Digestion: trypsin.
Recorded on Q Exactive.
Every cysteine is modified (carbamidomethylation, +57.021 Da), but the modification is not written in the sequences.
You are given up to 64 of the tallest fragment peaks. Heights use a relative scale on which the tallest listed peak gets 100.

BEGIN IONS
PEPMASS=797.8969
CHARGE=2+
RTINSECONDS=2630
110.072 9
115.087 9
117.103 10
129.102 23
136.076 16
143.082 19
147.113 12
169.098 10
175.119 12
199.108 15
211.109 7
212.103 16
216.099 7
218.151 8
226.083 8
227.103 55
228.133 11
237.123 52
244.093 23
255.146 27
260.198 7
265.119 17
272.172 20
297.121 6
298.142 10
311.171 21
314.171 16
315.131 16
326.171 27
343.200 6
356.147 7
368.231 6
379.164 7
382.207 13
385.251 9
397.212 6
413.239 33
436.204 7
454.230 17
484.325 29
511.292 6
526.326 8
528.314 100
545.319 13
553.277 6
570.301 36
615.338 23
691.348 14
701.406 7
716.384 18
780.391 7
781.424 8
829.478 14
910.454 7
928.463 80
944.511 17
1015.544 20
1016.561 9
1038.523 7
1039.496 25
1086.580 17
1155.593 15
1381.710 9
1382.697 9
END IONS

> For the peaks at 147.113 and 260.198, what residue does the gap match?
The residue mass of leucine or isoleucine (L/I) is 113.084, which matches the gap of 113.085.

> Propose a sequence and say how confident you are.
AAAPEVQPDTPEELK
Probability: 0.90

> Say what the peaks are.
115.087 = a2, 129.102 = y1-H2O, 143.082 = b2, 147.113 = y1, 260.198 = y2, 298.142 = int(APE), 311.171 = b4, 326.171 = int(PEV), 356.147 = int(PEE), 397.212 = int(APEV), 454.230 = int(PEVQ), 615.338 = y5, 691.348 = y12 2+, 716.384 = y6, 910.454 = y8-H2O, 928.463 = y8, 1038.523 = y9-H2O, 1039.496 = y9-NH3, 1155.593 = y10
Probably mixed in: TYNEAADSTIPNVAK, 2+, precursor 797.39. Ions: 218.151 = y2, 265.119 = b2, 379.164 = b3, 528.314 = y5, 829.478 = y8, 944.511 = y9, 1015.544 = y10, 1086.580 = y11